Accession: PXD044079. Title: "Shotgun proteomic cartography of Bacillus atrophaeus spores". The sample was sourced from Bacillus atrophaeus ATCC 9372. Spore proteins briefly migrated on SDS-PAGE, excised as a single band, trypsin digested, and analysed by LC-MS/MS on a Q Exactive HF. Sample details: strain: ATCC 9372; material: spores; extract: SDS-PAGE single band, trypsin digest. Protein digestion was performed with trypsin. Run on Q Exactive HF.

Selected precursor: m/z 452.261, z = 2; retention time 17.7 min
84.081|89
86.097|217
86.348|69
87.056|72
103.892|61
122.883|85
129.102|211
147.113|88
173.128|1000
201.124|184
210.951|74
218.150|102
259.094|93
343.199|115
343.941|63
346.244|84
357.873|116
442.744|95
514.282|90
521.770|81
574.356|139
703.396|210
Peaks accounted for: 147.113 is y1 +K, 218.150 is y2 +A, 346.244 is y3 +K, 574.356 is y5 +EV, 703.396 is y6 +E, 201.124 is b2 +SL, 129.102 is y1-H2O, 343.199 is y6-H2O++, 173.128 is a2, 259.094 is internal-EE, 84.081 is imm K-NH3, 86.097 is imm L/I
Candidate sequences: {"SLEEVKAK": "very high"}
Modifications: none
Formula: C39H70N10O14
Monoisotopic mass: 902.5073 Da
Bonds covered: 5 of 7
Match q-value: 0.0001
Precursor neutral mass: 902.507 Da
Order taken from the database: S1-L2, E4-V5